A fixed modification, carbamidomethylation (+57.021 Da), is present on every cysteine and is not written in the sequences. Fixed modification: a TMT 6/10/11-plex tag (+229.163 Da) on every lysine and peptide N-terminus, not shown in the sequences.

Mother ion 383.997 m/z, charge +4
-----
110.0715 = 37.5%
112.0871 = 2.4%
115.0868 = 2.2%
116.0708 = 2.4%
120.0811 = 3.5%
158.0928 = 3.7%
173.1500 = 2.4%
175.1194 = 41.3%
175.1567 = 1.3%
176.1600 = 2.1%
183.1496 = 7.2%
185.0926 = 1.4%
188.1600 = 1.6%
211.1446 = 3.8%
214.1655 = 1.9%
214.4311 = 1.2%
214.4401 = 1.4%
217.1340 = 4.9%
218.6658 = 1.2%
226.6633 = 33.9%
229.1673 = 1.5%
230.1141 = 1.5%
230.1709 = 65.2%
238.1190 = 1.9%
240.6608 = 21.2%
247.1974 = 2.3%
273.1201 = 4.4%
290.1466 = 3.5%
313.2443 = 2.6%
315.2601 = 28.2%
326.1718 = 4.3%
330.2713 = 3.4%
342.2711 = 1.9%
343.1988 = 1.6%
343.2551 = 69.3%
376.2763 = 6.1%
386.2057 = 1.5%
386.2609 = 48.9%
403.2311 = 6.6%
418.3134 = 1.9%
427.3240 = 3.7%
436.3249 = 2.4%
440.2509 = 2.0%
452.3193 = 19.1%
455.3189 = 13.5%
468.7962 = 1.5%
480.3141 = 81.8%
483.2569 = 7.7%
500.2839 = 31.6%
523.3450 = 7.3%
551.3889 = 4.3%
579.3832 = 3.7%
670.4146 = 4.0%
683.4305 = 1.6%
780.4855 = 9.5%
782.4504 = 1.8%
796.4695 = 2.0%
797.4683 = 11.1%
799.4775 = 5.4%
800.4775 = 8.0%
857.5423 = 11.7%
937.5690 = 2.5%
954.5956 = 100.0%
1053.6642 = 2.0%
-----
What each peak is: 175.1194 is y1, 290.1466 is y2, 403.2311 is y3, 500.2839 is y4, 857.5423 is y5, 954.5956 is y6, 1053.6642 is y7, 343.2551 is b1, 480.3141 is b2, 240.6608 is b2++, 579.3832 is b3, 158.0928 is y1-NH3, 273.1201 is y2-NH3, 386.2057 is y3-NH3, 483.2569 is y4-NH3, 937.5690 is y6-NH3, 468.7962 is y6-H2O++, 315.2601 is a1, 452.3193 is a2, 551.3889 is a3, 183.1496 is int(PL-CO), 211.1446 is int(PL), 326.1718 is int(PLD), 427.3240 is int(PK-CO), 455.3189 is int(PK), 683.4305 is int(KPLD), 780.4855 is int(PKPLD), 110.0715 is immonium H, 112.0871 is immonium R-NH3, 230.1709 is intact tag
Best hit: IHVPKPLDR
Reliability: 99%
Modified residues: only the fixed ones | Molecular formula: C65[13C]8H123N17[15N]2O16 | Explained intensity: 77% | Backbone bonds with an ion: 8 of 8 | Protein: Protein O-glucosyltransferase 3 (POGLUT3, Q7Z4H8) | Residues: 87-95 | Protein's organism: Homo sapiens | Measured neutral mass: 1531.959 Da

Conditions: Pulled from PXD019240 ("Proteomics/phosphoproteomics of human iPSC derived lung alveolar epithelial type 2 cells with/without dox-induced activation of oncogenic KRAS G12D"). The specimen is from Homo sapiens. Sample conditions: strain: iPSC line with NKX2-1 GFP and SFTPC tdTomato reporters; material: iPSC-derived alveolar epithelial type 2 cells; genotype: doxycycline-inducible KRAS G12D in AAVS1; extract: whole proteome; tmt mix: doxycycline vs vehicle. Enzyme: trypsin. Recorded on Q Exactive HF-X. Fragment peaks have been charge-reduced to 1+ wherever their charge could be determined.